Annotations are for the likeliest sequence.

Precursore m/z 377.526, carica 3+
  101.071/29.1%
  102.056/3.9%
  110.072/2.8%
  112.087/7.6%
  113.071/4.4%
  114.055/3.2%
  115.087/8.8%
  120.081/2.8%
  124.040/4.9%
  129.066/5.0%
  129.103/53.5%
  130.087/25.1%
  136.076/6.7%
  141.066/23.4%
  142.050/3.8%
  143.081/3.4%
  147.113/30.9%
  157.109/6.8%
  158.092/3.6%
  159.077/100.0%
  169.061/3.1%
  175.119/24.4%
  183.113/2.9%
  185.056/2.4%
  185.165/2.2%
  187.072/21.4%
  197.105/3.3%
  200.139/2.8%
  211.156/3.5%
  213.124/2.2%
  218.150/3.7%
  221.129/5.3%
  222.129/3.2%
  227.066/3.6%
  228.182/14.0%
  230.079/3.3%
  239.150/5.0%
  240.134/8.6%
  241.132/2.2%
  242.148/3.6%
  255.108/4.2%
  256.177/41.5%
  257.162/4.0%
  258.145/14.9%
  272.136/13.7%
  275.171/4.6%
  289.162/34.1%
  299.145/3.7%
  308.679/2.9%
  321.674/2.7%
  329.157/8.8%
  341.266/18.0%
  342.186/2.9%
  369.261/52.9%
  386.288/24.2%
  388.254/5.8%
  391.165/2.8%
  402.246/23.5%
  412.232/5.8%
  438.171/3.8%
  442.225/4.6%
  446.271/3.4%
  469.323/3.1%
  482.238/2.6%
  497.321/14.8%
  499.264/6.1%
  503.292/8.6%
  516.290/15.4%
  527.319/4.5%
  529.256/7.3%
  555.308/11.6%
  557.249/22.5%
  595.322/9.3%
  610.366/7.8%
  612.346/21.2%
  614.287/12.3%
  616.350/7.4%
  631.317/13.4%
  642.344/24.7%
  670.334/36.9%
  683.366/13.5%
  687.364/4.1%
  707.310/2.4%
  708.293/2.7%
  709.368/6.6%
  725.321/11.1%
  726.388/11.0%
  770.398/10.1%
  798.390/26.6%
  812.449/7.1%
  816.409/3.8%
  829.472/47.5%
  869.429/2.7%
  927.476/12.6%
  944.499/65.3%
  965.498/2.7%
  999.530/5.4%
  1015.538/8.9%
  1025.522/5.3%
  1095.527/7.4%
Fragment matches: 147.113 y1 +K, 275.171 y2 +Q, 388.254 y3 +L, 616.350 y5 +PM, 308.679 y5^2, 829.472 y7 +GR, 944.499 y8 +D, 1015.538 y9 +A, 187.072 b2 +DA, 129.103 y1-H2O, 130.087 y1-NH3, 257.162 y2-H2O, 258.145 y2-NH3, 812.449 y7-NH3, 927.476 y8-NH3, 499.264 y9-H2O^2, 169.061 b2-H2O, 159.077 a2, 329.157 internal-DGR, 342.186 internal-PML, 442.225 internal-GRPM, 101.071 Q immonium, 112.087 R-NH3 immonium
Top hit: DADGRPMLQK (99%)
Modifications: none
Calculated mass: 1129.5550 Da
From protein: Ubiquitin-like 1-activating enzyme E1A (Tb09.211.3610, Q38DE8)
Protein positions: 234-243
Taxon: Trypanosoma brucei
Order taken from the database: G4-R5, P6-M7

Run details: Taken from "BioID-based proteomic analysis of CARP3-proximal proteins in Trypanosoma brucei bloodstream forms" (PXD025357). Origin (species): Trypanosoma brucei. Peptides were produced with trypsin as the protease. Data acquired on Q Exactive. Multiply charged fragments may be listed at their singly charged m/z, since the data were charge-deconvoluted.